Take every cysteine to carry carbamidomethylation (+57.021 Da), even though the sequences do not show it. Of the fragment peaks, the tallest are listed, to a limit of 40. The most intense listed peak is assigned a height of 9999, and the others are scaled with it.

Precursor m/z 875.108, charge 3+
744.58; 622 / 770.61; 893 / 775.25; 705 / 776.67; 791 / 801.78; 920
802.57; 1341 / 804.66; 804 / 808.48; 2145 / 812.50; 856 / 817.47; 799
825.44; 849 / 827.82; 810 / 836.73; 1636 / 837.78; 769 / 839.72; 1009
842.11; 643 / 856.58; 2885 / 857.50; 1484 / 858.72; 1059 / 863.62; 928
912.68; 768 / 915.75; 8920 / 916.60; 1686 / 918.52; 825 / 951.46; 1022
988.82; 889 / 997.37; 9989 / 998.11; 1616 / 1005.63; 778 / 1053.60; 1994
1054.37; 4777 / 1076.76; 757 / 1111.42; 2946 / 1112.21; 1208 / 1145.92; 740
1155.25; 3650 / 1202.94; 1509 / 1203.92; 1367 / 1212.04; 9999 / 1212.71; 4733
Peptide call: SINSDLYSANEFIQRN[+0.9840]PVQLGEK
Certainty: very low, 25%
Runners-up: SINSDLYSAN[+0.9840]EFIQRNPVQLGEK - very low, 25%; SINSDLYSANEFIQ[+0.9840]RNPVQLGEK - very low, 25%; SINSDLYSANEFIQRNPVQ[+0.9840]LGEK - very low, 10%
The fragments leave the site open.
Precursor neutral mass: 2622.302 Da
Annotated peaks (first sequence):
| m/z | ion |
|---|---|
| 1212.04 | y21++ |
| 997.37 | y17++ |
| 915.75 | y16++ |
| 1054.37 | y18++ |
| 1155.25 | y20++ |
| 1111.42 | y19++ |
| 951.46 | b9 |
| 770.61 | y7 or y20+++ |
| 918.52 | b16-H2O++ |
| 775.25 | b7-H2O |

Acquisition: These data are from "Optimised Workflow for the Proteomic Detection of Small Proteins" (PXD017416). Biological source: Bacillus subtilis subsp. subtilis str. 168. Recorded for this sample: strain: 168 trp+; material: cells (intracellular proteins); extract: Lys-C digest; method: LTQ Orbitrap Elite, CID. The experiment used CID for fragmentation. The fragment scans are low resolution (about ±0.5 m/z).